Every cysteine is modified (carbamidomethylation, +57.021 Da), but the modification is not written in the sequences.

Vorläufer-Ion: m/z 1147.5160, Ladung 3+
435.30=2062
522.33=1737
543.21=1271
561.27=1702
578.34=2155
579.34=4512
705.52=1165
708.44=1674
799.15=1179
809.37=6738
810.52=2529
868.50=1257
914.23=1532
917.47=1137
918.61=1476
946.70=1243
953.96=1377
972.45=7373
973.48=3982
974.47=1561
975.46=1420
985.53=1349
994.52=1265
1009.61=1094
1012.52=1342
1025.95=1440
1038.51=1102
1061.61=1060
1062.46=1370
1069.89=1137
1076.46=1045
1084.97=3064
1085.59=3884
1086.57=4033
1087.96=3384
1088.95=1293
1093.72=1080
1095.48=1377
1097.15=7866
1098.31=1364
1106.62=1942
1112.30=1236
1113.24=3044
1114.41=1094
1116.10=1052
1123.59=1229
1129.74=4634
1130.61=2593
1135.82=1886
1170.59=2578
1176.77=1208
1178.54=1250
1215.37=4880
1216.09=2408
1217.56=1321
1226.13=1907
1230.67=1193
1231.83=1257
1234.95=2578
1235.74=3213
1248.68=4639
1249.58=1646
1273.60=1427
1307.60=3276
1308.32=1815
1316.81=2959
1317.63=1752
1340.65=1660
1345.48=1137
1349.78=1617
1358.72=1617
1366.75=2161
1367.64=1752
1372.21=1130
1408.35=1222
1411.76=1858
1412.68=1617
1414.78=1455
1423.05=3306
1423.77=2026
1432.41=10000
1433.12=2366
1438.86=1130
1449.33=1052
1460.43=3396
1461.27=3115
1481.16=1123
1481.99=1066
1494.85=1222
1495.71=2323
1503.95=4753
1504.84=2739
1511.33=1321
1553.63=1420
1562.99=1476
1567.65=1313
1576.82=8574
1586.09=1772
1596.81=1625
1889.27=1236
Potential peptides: {"QQYGTPSSYTGPVDAYEGQYYLYTEGSYPR": "very strong, 99%"}
PTMs: none | Elemental formula: C156H214N36O53 | Theoretical neutral mass: 3439.5157 Da | Mass error: +3.0 ppm | Explained intensity: 48% | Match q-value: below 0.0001 | Source protein: MAM domain-containing glycosylphosphatidylinositol anchor protein 1 (CGI_10004601, K1PQH8) | Residues: 195-224 | Species: Magallana gigas | Observed mass: 3439.526 Da | Order taken from the database: Q1-Y3, G4-T5, P6-Y9, T10-G11, P12-V13, D14-E17, G18-Q19, Y28-R30
Peak assignments: 1432.41 y25++, 1097.15 b20++, 972.45 y8, 809.37 y7, 1215.37 y21++, 1503.95 b27++, 1248.68 y10, 579.34 y5, 973.48 y8 isotope, 1085.59 y9, 1460.43 b26++, 1087.96 y18++ or b20-H2O++, 1307.60 b23-H2O++, 1316.81 b23++, 1170.59 b11, 810.52 y7 isotope, 1366.75 b13, 578.34 b5, 435.30 y3, 1226.13 b22-H2O++, 1411.76 y11, 1367.64 b13 isotope, 522.33 y4, 561.27 b5-NH3 or y5-H2O, 708.44 y6, 1596.81 y13, 1412.68 y11 isotope, 1095.48 b10-H2O, 1012.52 b9, 1511.33 y27++, 994.52 b9-H2O, 1178.54 b21++, 1494.85 b27-H2O++, 1230.67 y10-H2O, 799.15 y13++

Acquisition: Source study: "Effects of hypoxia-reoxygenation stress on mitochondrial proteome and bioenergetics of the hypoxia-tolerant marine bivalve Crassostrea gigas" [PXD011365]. Sample from Magallana gigas. Sample conditions: material: gill mitochondria; extract: phosphoprotein-enriched mitochondrial proteins. Proteins were digested with trypsin. Fragment tolerance: 0.5 m/z.